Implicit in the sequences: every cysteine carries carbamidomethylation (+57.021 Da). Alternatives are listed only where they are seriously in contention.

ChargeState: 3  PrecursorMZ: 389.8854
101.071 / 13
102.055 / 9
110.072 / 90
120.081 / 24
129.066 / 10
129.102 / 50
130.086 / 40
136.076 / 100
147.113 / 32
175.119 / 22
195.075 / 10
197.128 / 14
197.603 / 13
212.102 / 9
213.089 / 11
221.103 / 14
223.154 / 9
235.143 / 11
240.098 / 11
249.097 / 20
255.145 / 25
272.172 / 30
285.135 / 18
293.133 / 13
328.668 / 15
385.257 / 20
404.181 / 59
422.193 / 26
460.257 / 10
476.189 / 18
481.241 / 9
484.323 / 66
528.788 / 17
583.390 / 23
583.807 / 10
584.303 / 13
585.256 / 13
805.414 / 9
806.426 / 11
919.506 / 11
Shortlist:
- HFHYVVIPR 99%
Mods: none
Formula: C57H82N16O11
Precursor mass error: -0.5 ppm
Cleavages seen: 7 of 8
Organism: Mus musculus
Residues the ladder does not order: H1-F2
Interpreted peaks:
| m/z | ion |
|---|---|
| 136.076 | Y immonium |
| 110.072 | H immonium |
| 484.323 | y4 |
| 404.181 | b3-H2O |
| 272.172 | y2 |
| 422.193 | b3 |
| 255.145 | y2-NH3 |
| 120.081 | F immonium |
| 583.390 | y5 |
| 175.119 | y1 |
| 385.257 | y3 |
| 285.135 | b2 |
| 293.133 | b4++ |
| 585.256 | b4 |

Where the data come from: Sample from Mus musculus. Label-free quantitative proteomics of integral membrane fractions from brain and other organs of adult wild-type mice, used to compare the abundance of calcium transport systems (PMCA, NCX, SERCA) across tissues. There is one run per tissue. Cleaved with trypsin.